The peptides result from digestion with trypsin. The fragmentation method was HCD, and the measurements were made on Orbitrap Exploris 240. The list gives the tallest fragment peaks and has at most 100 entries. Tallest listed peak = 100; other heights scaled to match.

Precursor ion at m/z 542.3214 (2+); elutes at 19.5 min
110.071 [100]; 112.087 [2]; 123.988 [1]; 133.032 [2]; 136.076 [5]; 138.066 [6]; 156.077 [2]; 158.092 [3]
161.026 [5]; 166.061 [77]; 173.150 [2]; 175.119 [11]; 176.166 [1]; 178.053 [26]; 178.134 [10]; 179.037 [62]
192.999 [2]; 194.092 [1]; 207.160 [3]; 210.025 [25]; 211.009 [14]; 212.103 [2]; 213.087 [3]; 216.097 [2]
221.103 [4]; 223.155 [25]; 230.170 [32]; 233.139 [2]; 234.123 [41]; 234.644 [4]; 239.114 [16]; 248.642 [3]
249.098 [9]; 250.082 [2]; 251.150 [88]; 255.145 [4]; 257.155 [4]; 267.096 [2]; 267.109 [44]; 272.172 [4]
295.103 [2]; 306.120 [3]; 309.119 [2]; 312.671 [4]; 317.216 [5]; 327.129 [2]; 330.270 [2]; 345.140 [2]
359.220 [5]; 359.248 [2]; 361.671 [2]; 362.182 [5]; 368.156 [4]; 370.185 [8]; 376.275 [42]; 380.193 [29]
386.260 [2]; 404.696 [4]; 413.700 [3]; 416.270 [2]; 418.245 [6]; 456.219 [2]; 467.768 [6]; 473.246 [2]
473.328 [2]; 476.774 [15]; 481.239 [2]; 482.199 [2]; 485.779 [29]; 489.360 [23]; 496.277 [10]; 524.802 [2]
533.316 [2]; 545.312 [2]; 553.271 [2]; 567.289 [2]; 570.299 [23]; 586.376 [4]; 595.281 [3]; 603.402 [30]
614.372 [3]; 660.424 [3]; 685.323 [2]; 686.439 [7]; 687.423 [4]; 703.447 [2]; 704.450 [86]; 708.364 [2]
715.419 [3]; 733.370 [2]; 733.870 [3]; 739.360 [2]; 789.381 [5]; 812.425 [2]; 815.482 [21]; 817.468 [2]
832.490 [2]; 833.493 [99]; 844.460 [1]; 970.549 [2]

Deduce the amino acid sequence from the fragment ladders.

With m/z 542.3214 and charge 2+, the precursor has a neutral mass of 1082.628 Da.

y ions: C-terminus first, starting mass water plus a proton (19.018):
y1 376.275: +357.257 = K(+229.16)
y2 489.360: +113.085 = L/I
y3 603.402: +114.042 = N
y4 704.450: +101.048 = T
y5 833.493: +129.043 = E
y6 970.549: +137.056 = H
MH+ minus the last y ion: 113.09 = L/I

b ions in order from the N-terminus, measured from a proton (1.007):
b2 251.150: +250.143 = maybe H + L/I; order not shown
b3 380.193: +129.043 = E
b4 481.239: +101.046 = T
b5 595.281: +114.042 = N
b6 708.364: +113.083 = L/I
From: last b ion; to: whole peptide (MH+ - H2O); difference: 357.26 = K(+229.16)

This spectrum was matched to IHETNLK(tmt), which has a computed mass of 1082.629 Da. Note that the steps do not separate L from I.

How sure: confident, 99%
Explained peaks: 110.071: H immonium, 216.097: int TN, 223.155: a2, 230.170: cleaved tag, 233.139: b2-18, 239.114: int HE-28, 249.098: int HE-18, 251.150: b2, 267.109: int HE, 327.129: int ETN-18, 345.140: int ETN, 359.248: y1-17, 362.182: b3-18, 368.156: int HET, 376.275: y1, 380.193: b3, 476.774: y6-18(2+), 481.239: b4, 482.199: int HETN, 485.779: y6(2+), 489.360: y2, 533.316: precursor-18(2+), 567.289: a5, 586.376: y3-17, 595.281: b5, 603.402: y3, 686.439: y4-18, 687.423: y4-17, 704.450: y4, 708.364: b6, 815.482: y5-18, 833.493: y5, 970.549: y6